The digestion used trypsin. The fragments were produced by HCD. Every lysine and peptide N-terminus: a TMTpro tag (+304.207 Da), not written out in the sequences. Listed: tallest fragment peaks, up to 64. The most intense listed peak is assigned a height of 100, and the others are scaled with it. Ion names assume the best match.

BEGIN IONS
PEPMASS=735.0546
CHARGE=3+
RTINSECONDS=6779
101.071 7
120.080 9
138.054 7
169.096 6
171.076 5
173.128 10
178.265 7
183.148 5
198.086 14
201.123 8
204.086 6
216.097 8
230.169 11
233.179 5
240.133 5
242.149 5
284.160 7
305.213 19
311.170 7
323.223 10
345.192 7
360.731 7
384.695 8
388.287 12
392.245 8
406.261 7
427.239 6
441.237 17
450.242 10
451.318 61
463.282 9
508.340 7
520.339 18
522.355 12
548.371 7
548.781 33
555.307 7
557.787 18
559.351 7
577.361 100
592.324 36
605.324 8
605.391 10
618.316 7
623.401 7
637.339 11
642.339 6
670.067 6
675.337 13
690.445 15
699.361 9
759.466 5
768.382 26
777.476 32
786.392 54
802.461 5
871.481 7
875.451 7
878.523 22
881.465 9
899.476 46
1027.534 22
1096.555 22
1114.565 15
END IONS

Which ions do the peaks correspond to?
Imm-Q at 101.071, int. SI-28 at 173.128, int. QS-18 at 198.086, int. SI at 201.123, int. QS at 216.097, int. IQ at 242.149, tag ion at 305.213, b1 at 392.245, y1 at 451.318, y2-98 at 520.339, b2 at 555.307, y3-98 at 577.361, y2 at 618.316, b3 at 642.339, y3 at 675.337, y4-98 at 690.445, b4 at 699.361, b5-18 at 768.382, y5-98 at 777.476, b5 at 786.392, a6 at 871.481, y5 at 875.451, y6-98 at 878.523, b6-18 at 881.465, b6 at 899.476, b7 at 1027.534, b8-18 at 1096.555, b8 at 1114.565

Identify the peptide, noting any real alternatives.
{"SYSGSIQSLTSIGS(+79.97)K": "99%"}

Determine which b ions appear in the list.
b1, b2, b3, b4, b5, b6, b7 and b8.

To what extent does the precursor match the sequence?
Calculated m/z 735.0550 implies an error of -0.5 ppm.